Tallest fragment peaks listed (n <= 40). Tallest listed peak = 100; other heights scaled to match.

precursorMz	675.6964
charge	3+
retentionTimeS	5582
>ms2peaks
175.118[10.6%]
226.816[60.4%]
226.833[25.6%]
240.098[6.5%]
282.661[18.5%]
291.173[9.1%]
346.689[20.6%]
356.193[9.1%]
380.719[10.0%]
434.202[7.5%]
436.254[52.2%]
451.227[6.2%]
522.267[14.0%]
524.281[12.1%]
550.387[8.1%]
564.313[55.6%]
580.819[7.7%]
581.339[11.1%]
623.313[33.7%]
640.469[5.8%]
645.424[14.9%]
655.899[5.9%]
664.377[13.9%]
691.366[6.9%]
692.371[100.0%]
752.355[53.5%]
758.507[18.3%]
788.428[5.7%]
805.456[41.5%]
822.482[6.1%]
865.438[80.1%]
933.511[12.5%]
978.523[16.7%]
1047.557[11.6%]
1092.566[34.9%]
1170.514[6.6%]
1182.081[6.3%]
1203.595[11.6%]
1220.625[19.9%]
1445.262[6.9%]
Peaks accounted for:
y1 175.12
y3 451.23
y4 522.27
y5 623.31
y6 752.36
y7 865.44
y8 978.52
y9 1092.57
y10 1220.63
b1 436.25
b2 564.31
b3 692.37
b4 805.46
b5 933.51
b6 1047.56
y3-NH3 434.20
y10-NH3 1203.60
b4-NH3 788.43
a3 664.38
int LQN 356.19
Candidate peptides:
#1 (tmtpro)-MQQLQNIIETAFER [99%]
Molecular formula: C82[13C]7H146N22[15N]2O27S
Mass error: -0.6 ppm
Matched intensity: 69%
Measured neutral mass: 2024.067 Da

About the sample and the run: Protease for the digest: trypsin. The measurements were made on Orbitrap Fusion Lumos.